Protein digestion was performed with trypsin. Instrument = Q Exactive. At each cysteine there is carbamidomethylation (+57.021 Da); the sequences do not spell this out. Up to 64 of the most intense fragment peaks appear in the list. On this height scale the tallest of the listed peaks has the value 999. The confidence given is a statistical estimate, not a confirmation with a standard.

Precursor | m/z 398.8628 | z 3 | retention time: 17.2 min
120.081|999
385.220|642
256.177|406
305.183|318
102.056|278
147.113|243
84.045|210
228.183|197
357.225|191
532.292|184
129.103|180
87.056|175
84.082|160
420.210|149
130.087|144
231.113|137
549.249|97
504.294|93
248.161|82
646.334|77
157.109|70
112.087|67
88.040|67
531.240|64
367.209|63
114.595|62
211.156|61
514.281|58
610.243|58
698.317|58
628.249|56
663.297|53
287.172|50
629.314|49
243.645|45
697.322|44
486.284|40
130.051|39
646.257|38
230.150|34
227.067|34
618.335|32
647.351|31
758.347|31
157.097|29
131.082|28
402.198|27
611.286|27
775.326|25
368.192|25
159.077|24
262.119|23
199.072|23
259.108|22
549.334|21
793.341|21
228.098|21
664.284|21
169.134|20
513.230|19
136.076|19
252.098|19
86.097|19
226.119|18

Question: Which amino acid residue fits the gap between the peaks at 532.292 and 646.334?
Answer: The step is 114.042; asparagine (N) has residue mass 114.043 and matches it.

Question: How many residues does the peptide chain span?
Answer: A total of 10 residues.

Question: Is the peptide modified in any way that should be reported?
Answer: No, there is none to report.

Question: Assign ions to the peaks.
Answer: y1 +K (147.113) | y2 +T (248.161) | y3 +G (305.183) | y4 +D (420.210) | y5 +E (549.249) | y6 +N (663.297) | b2 +RV (256.177) | b3 +E (385.220) | b4 +F (532.292) | b5 +N (646.334) | y1-H2O (129.103) | y1-NH3 (130.087) | y2-H2O (230.150) | y3-H2O (287.172) | y4-H2O (402.198) | y5-H2O (531.240) | y7-NH3 (793.341) | b3-H2O (367.209) | b3-NH3 (368.192) | b4-H2O (514.281) | b6-NH3 (758.347) | a2 (228.183) | a3 (357.225) | a4 (504.294) | a5 (618.335) | GT-CO internal (131.082) | GT internal (159.077) | FN internal (262.119) | imm(E-H2O) (84.045) | imm(K-NH3) (84.082) | imm(N) (87.056) | imm(D) (88.040) | imm(E) (102.056) | imm(R-NH3) (112.087) | imm(F) (120.081)

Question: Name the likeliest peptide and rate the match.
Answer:
1) RVEFNEDGTK | 99%

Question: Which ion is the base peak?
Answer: m/z 120.081 is due to imm(F), that is, the immonium ion of phenylalanine.

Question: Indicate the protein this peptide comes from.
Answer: Eukaryotic translation initiation factor 3 subunit I (TIF34, A0A2H3FFC3, Gibberella zeae), residues 98 to 107.

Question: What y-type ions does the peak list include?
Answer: y1, y2, y3, y4, y5 and y6.

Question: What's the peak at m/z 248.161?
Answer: Assignment for m/z 248.161: y2, i.e. the last 2 residues (TK), charge 1+.